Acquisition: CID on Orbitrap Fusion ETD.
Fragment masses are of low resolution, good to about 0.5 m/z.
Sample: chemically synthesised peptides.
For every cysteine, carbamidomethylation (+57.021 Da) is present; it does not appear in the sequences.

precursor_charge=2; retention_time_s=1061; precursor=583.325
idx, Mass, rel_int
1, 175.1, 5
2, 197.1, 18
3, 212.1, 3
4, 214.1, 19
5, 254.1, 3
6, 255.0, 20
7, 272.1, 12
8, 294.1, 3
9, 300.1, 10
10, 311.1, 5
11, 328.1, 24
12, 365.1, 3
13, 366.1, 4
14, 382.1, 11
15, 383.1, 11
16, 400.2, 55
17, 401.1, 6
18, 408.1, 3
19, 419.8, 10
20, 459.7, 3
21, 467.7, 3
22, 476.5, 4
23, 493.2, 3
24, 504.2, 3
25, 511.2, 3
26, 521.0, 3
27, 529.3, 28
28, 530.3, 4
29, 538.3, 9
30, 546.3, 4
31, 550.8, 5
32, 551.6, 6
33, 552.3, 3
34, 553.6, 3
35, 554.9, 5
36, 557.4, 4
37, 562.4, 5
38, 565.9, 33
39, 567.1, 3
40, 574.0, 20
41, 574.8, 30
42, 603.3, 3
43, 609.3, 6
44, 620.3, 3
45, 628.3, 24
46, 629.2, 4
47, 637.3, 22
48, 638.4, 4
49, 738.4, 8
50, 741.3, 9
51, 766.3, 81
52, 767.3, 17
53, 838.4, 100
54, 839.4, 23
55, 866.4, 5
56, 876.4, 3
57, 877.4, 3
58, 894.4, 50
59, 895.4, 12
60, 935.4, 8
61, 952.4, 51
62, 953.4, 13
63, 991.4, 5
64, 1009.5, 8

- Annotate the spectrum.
  175.1 = y1 | 272.1 = y2 | 400.2 = y3 | 529.3 = y4 | 628.3 = y5 | 741.3 = y6 | 838.4 = y7 | 419.8 = y7++ | 952.4 = y8 | 554.9 = y9++ | 214.1 = b2 | 328.1 = b3 | 538.3 = b5 | 637.3 = b6 | 766.3 = b7 | 894.4 = b8 | 991.4 = b9 | 254.1 = y2-H2O | 255.0 = y2-NH3 | 382.1 = y3-H2O | 511.2 = y4-H2O | 935.4 = y8-NH3 | 197.1 = b2-NH3 | 311.1 = b3-NH3 | 408.1 = b4-NH3 | 620.3 = b6-NH3 | 876.4 = b8-H2O | 300.1 = a3 | 609.3 = a6 | 738.4 = a7 | 866.4 = a8 | 574.0 = precursor-H2O++ | 401.1 = y3 isotope | 530.3 = y4 isotope | 629.2 = y5 isotope | 638.4 = b6 isotope | 767.3 = b7 isotope | 839.4 = y7 isotope | 895.4 = b8 isotope | 953.4 = y8 isotope

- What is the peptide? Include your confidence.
  GRNPLVEQPR [99%]